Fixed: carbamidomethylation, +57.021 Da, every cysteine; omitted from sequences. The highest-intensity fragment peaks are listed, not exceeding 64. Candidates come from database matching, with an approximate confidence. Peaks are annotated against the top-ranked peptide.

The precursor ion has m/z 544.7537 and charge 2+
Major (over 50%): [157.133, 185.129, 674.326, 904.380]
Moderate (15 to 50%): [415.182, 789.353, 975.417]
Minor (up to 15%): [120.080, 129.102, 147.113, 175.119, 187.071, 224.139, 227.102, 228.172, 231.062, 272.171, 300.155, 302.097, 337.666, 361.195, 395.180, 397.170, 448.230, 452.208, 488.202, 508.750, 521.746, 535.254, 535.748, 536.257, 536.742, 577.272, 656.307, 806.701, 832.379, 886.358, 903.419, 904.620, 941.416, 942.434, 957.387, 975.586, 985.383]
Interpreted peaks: {"y1": 175.119, "y2": 361.195, "y3": 448.230, "y4": 577.272, "y5": 674.326, "y5^2": 337.666, "y6": 789.353, "y6^2": 395.180, "y7": 904.380, "y8": 975.417, "b2": 185.129, "b3": 300.155, "b4": 415.182, "b4-H2O": 397.170, "a2": 157.133, "prec-H2O^2": 535.748, "internal-AD": 187.071, "internal-PE": 227.102, "internal-DD": 231.062, "internal-ADD": 302.097}
Call: LADDPESWR
ID confidence: 0.99
Modifications: none
Elemental formula: C47H69N13O17
Calculated monoisotopic mass: 1087.4934 Da
Precursor error: -0.5 ppm
Bond coverage: 8 of 8
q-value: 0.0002
Taxon: Schizosaccharomyces pombe
Precursor neutral mass: 1087.493 Da
Order taken from the database: none

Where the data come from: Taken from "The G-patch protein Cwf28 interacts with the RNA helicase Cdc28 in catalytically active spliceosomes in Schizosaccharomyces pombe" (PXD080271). Sampled organism(s): Schizosaccharomyces pombe. Recorded for this sample: strain: h- cwf28-TAP::KanMX4; genotype: Cwf28 C-terminally TAP-tagged; material: tandem affinity purification eluate from cells; treatment: bait: Cwf28-TAP; medium: YE + 5S, 32 °C; extract: tandem affinity purification, tryptic digest. The protease used was trypsin. Precursors were fragmented using HCD; instrument: LTQ Orbitrap Elite.